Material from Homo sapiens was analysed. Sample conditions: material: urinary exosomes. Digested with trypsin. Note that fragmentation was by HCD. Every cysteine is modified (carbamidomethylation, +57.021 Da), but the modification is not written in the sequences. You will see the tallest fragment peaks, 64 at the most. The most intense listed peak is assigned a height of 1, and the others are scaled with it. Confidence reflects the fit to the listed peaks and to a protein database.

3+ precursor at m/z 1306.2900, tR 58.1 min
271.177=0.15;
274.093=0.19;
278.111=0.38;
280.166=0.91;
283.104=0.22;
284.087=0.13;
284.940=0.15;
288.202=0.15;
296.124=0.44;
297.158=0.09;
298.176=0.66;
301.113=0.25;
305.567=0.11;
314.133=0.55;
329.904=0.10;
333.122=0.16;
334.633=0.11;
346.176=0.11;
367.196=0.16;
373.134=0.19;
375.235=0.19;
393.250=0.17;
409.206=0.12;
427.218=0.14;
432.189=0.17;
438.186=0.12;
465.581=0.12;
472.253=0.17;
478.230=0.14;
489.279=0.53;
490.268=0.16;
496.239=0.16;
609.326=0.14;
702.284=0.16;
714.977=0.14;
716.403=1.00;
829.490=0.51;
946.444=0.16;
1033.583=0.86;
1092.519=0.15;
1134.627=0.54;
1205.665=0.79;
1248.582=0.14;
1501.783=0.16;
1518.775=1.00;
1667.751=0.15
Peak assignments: 288.202: y2, 375.235: y3, 489.279: y4, 716.403: y6, 829.490: y7, 1033.583: y9, 1134.627: y10, 1205.665: y11, 1518.775: y14, 314.133: b3, 427.218: b4, 271.177: y2-NH3, 472.253: y4-NH3, 296.124: b3-H2O, 409.206: b4-H2O, 496.239: b5-H2O, 609.326: b6-H2O, 280.166: internal SPL-H2O, 298.176: internal SPL, 301.113: internal QGD, 333.122: internal SMN, 373.134: internal NEE, 432.189: internal VSMN, 478.230: internal SLYN
Possible sequences:
1. ESPLSLYNEELVSMNVQGDYEPTDATGFININSLR at M+1, 0.60
2. ESPLSLYN[+0.9840]EELVSMNVQGDYEPTDATGFININSLR, 0.10
3. ESPLSLYNEELVSMN[+0.9840]VQGDYEPTDATGFININSLR, 0.10
4. ESPLSLYNEELVSMNVQ[+0.9840]GDYEPTDATGFININSLR, 0.05
Protein match: Argininosuccinate synthase (ASS1, P00966); Location: 364-398; Species: Homo sapiens; Measured neutral mass: 3915.848 Da (M+1 peak)